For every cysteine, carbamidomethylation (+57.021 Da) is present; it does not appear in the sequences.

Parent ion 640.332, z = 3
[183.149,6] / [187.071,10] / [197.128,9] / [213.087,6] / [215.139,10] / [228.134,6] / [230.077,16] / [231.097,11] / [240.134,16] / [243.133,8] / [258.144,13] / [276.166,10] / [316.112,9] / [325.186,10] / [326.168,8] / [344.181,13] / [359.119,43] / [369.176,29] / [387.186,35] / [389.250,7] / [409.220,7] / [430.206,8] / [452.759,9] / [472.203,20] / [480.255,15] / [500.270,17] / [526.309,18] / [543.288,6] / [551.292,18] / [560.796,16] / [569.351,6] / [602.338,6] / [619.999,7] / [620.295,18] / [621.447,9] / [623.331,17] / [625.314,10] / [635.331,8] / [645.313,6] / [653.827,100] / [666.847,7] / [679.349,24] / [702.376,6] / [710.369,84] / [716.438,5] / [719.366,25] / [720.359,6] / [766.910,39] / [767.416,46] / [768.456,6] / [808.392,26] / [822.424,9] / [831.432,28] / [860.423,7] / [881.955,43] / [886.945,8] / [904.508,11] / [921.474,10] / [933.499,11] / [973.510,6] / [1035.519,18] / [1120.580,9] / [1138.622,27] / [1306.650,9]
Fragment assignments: internal-GE 187.07 | internal-LT-H2O 197.13 | internal-TE-H2O 213.09 | internal-LT 215.14 | internal-TE 231.10 | b2-H2O 240.13 | internal-EL 243.13 | b2 258.14 | y2 276.17 | internal-TEL-H2O 326.17 | internal-TEL 344.18 | b3-H2O 369.18 | b3 387.19 | y3 389.25 | y7^2 452.76 | b4 500.27 | y4 526.31 | y9^2 560.80 | y10^2 625.31 | y11-NH3^2 645.31 | y11^2 653.83 | y12^2 710.37 | y13^2 766.91 | y13^2+i 767.42 | b14^2 822.42 | y14^2 831.43 | y15^2 881.96 | y7 904.51 | y9 1120.58 | y11 1306.65
Ranking:
* [Carbamyl]-LTELLGESEHQLHLTR, 0.90
Elemental formula: C82H135N25O28
Calculated monoisotopic mass: 1917.9908 Da
Cleavages seen: 11 of 15
From protein: Serologically defined colon cancer antigen 8 (SDCCAG8, Q86SQ7)
Location: 524-539
Taxon: Homo sapiens
Measured neutral mass: 1917.974 Da
Residues whose order the peaks leave open: S8-E9, H10-L12, T15-R16

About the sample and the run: Organism(s): Homo sapiens. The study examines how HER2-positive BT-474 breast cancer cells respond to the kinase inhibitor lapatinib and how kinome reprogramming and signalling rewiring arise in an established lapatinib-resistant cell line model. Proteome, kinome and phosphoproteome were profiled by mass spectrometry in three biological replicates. The digest was prepared with trypsin. Ion dissociation was performed by HCD.